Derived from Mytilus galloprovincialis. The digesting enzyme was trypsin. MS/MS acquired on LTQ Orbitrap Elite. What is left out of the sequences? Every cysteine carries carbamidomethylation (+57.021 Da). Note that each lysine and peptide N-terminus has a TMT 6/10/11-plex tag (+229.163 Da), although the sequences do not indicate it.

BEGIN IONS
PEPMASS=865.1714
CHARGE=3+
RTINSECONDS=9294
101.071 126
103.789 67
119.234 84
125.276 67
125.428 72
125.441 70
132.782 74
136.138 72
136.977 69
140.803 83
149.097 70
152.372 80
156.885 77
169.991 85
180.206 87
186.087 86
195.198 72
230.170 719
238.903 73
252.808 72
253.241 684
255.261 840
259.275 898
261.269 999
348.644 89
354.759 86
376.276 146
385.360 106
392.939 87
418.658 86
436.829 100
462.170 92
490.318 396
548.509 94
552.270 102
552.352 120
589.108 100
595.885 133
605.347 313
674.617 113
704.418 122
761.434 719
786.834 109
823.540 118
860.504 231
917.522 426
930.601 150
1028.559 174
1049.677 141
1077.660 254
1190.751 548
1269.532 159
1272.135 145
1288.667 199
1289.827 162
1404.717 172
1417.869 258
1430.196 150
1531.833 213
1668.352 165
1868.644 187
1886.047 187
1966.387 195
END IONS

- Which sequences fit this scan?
  IKTEFLVQMQGVGVDNK, 99%

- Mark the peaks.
  y_1 +K (376.276), y_2 +N (490.318), y_3 +D (605.347), y_4 +V (704.418), y_5 +G (761.434), y_6 +V (860.504), y_7 +G (917.522), b_4 (930.601), b_5 +F (1077.660), b_6 +L (1190.751), b_6++ (595.885), b_7 +V (1289.827), b_8 +Q (1417.869), y_8-NH3 (1028.559), a_5 (1049.677), imm. Q (101.071), whole tag (230.170)

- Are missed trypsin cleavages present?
  1, on the C-terminal side of K2.

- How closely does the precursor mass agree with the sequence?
  The theoretical m/z is 865.1712, which gives an error of +0.2 ppm.

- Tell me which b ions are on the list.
  b4, b5, b6, b7 and b8.

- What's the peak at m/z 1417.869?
  m/z 1417.869 is labelled b_8, which refers to the first 8 residues (IKTEFLVQ), charge 1+.